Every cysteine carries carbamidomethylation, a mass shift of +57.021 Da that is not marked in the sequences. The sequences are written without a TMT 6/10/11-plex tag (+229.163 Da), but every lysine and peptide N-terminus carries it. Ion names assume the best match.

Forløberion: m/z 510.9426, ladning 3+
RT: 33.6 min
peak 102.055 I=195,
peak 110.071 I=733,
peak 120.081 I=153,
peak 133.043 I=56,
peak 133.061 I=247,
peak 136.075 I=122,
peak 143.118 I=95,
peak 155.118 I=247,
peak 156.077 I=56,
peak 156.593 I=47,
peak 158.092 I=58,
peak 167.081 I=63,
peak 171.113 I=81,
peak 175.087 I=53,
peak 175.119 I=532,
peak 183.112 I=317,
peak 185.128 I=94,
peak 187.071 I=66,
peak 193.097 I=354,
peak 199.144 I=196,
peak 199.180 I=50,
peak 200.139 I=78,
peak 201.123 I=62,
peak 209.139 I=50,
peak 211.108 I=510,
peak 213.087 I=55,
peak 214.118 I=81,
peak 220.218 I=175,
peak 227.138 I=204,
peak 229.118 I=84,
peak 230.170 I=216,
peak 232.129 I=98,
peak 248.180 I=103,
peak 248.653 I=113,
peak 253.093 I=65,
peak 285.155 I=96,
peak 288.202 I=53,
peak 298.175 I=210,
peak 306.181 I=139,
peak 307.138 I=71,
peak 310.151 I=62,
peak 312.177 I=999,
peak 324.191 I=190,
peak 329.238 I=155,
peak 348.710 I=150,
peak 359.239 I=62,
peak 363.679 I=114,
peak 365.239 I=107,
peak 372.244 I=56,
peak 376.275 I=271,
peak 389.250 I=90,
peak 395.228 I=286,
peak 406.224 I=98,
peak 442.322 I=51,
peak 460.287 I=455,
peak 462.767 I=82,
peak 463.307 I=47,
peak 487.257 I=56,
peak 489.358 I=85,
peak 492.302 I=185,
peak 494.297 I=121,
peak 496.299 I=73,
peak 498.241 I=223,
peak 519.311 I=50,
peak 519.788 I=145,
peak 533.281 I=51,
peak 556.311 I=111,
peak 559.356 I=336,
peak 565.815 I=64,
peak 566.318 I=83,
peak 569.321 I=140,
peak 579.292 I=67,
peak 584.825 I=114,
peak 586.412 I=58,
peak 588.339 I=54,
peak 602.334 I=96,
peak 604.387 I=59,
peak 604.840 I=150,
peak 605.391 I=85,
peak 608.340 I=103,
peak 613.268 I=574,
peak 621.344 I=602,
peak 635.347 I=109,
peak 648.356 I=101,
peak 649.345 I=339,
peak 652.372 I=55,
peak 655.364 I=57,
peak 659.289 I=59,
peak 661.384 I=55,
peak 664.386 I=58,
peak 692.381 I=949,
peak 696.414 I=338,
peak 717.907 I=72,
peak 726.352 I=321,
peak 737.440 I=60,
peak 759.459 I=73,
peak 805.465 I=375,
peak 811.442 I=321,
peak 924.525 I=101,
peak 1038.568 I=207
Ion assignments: 175.12 y1, 312.18 y2, 156.59 y2++, 498.24 y4, 613.27 y5, 307.14 y5++, 726.35 y6, 363.68 y6++, 329.24 b1, 492.30 b2, 621.34 b3, 692.38 b4, 805.47 b5, 158.09 y1-NH3, 664.39 a4, 102.06 immonium E, 110.07 immonium H, 136.08 immonium Y, 230.17 intact tag
Proposed sequence: VYEAIIDADHR
Confidence: firm, 99%
Elemental formula: C65[13C]4H108N17[15N]O21
Matched intensity: 39%
Source protein: DUF3536 domain-containing protein (DQK91_14060, A0A6P1ZH06)
Protein positions: 89-99
Organism: Oceanidesulfovibrio marinus
Precursor neutral mass: 1529.806 Da
Cleavage: one end was not made by the enzyme
Residues whose order the peaks leave open: A8-D9

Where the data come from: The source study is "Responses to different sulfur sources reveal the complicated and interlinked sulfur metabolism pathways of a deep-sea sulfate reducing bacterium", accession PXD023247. Derived from Oceanidesulfovibrio marinus. Recorded for this sample: run type: fraction series; strain: CS1; material: cells. Enzymatic digestion was performed using trypsin. Instrument = Q Exactive Plus; fragmentation = HCD.